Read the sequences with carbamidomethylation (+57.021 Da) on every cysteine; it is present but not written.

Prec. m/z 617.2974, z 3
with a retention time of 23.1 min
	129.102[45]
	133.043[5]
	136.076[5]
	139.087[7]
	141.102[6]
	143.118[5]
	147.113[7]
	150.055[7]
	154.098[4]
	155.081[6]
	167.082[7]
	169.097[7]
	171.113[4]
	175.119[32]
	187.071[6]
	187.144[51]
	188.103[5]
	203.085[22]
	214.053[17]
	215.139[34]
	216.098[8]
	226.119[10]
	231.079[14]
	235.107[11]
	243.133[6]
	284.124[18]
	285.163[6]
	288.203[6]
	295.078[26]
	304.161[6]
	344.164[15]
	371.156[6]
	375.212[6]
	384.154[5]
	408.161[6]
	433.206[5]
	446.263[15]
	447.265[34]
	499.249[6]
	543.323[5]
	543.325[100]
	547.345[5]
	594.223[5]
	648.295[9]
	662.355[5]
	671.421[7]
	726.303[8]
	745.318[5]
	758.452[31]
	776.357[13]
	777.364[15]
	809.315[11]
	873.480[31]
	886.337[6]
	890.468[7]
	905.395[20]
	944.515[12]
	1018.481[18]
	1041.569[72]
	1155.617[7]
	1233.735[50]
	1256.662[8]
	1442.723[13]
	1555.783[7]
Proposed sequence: M[+15.9949]M[+15.9949]LGETNPADSKPGTIR
Confidence: secure
PTMs: oxidation on M1 and oxidation on M2 | Elemental formula: C75H128N22O28S2 | Calculated monoisotopic mass: 1848.8710 Da | Mass error: -0.3 ppm | Order not shown by the fragments: G4-E5, P13-T15
Peak identities:
175.119,y1
288.203,y2
543.325,y5
671.421,y6
758.452,y7
873.480,y8
944.515,y9
1041.569,y10
1155.617,y11
1256.662,y12
1442.723,y14
295.078,b2
408.161,b3
594.223,b5
809.315,b7
231.079,b2-CH4SO
344.164,b3-CH4SO
745.318,b7-CH4SO
284.124,int(PAD)
371.156,int(PADS)
499.249,int(PADSK)
Likely co-fragmented peptide: TLIEQTNEER (2+), giving b2 215.139, y2 304.161, y3 433.206, y5 648.295, y6 776.357, y7 905.395, y8 1018.481

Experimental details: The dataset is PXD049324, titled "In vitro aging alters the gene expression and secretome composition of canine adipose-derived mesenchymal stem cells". The sample comes from Canis lupus familiaris. 48 h serum-free DMEM conditioned medium; TCA/deoxycholate precipitation, DTT/IAA, trypsin digestion; EASY-nLC 1200 C18 2 h gradient; Q Exactive Plus DDA top-12. Experimental condition: strain: adipose-derived mesenchymal stem cells; material: secretome (conditioned culture medium); health: healthy donor; medium: serum-free DMEM low glucose, 48 h; extract: TCA/deoxycholate protein precipitation, trypsin digest. Digestion enzyme: trypsin. Tandem mass spectra were obtained on Q Exactive Plus.